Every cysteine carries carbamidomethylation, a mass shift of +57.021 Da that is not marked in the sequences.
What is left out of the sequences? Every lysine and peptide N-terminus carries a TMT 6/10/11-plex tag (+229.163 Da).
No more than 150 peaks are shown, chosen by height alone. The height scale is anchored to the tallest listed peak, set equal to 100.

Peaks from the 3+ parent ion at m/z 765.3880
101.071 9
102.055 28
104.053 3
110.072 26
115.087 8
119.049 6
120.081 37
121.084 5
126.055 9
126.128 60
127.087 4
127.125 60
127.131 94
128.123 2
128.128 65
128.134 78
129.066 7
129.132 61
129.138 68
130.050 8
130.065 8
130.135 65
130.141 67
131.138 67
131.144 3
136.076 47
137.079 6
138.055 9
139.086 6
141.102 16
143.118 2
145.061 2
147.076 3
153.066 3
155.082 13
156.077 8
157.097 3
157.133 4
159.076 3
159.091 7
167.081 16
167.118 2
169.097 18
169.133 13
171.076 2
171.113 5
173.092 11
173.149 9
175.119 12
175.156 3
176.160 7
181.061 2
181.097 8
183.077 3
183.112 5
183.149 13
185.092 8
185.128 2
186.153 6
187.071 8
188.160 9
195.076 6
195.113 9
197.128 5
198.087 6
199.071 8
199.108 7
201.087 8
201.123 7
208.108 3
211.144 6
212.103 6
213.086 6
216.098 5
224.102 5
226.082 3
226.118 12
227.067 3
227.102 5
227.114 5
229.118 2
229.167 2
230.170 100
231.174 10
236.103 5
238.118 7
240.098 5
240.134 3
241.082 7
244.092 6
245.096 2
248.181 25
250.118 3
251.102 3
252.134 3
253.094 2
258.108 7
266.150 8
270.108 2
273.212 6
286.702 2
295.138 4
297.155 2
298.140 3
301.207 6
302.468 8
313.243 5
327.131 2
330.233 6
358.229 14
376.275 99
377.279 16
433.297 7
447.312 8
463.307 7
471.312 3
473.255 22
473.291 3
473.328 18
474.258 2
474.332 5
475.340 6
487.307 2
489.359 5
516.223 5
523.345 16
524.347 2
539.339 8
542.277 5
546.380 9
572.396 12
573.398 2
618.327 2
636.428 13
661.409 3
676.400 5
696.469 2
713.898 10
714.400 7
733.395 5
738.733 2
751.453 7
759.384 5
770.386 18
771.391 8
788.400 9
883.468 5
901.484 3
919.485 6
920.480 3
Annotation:
m/z 376.275: y1 +K
m/z 523.345: y2 +F
m/z 636.428: y3 +L
m/z 751.453: y4 +D
m/z 713.898: y9 2+
m/z 358.229: b1 +Q
m/z 473.255: b2 +D
m/z 542.277: b3-H3PO4
m/z 770.386: b5-H3PO4
m/z 883.468: b6-H3PO4
m/z 330.233: a1
m/z 759.384: p-H2O 3+
m/z 101.071: immonium Q
m/z 102.055: immonium E
m/z 120.081: immonium F
m/z 136.076: immonium Y
m/z 230.170: tag ion
m/z 126.128: reporter ion
m/z 127.125: reporter ion
m/z 127.131: reporter ion
m/z 128.123: reporter ion
m/z 128.128: reporter ion
m/z 128.134: reporter ion
m/z 129.132: reporter ion
m/z 129.138: reporter ion
m/z 130.135: reporter ion
m/z 130.141: reporter ion
m/z 131.138: reporter ion
m/z 131.144: reporter ion
m/z 121.084: immonium F 13C
m/z 137.079: immonium Y 13C
m/z 231.174: tag ion 13C
m/z 377.279: y1 13C
m/z 474.258: b2 13C
m/z 524.347: y2 13C
m/z 714.400: y9 2+ 13C
m/z 771.391: b5-H3PO4 13C
Interpretation: QDS[Phospho]LDIYNERDLFK
Assignment confidence: 0.95
Other possibilities: QDSLDIY[Phospho]NERDLFK [0.05]
Same sequence; the site is what is uncertain.
Molecular formula: C93[13C]8H159N22[15N]2O34P | Intensity explained: 63% | Cleavages seen: 7 of 13 | Neutral mass: 2293.142 Da | Order not fixed by the main ion series: S3-D5, I6-R10

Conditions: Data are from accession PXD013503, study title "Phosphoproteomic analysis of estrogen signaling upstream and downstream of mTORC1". Sample source (organism): Homo sapiens. Sample details: strain: MCF-7; material: cells; mixed conditions: estrogen; estrogen plus rapamycin. Measured on Q Exactive.